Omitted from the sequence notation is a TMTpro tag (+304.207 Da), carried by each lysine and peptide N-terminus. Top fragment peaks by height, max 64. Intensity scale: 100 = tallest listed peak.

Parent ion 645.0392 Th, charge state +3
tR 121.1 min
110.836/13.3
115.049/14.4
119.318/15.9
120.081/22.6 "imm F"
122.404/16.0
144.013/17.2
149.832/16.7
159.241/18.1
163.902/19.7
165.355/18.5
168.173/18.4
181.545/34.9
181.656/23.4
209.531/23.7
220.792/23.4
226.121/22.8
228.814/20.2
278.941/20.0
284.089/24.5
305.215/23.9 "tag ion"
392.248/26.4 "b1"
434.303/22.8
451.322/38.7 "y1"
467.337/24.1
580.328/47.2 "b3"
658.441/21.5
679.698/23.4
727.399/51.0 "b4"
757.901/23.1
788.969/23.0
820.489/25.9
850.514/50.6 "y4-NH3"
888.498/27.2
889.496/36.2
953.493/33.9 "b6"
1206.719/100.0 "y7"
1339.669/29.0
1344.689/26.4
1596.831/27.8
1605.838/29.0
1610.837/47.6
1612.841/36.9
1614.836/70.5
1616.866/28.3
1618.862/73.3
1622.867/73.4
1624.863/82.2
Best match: SSTFPELPYRK (prob. 98%)
Theoretical neutral mass: 1932.0966 Da
Precursor mass error: -0.4 ppm
Intensity explained: 26%
Bonds covered: 5 of 10
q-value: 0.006
Source protein: Phenylalanine--tRNA ligase beta subunit (Farsb, Q9WUA2)
Organism: Mus musculus
Precursor neutral mass: 1932.096 Da
Order taken from the database: S2-T3, P5-E6, L7-R10

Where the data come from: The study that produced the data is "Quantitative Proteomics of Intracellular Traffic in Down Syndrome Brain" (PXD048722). Sample from Mus musculus. Conditions of this sample: strain: Ts65Dn x B6C3F1 offspring; material: cerebral cortex synaptic fraction; extract: Triton-insoluble synaptic fraction. Peptides were generated by digestion with trypsin. The instrument in this experiment was Orbitrap Fusion.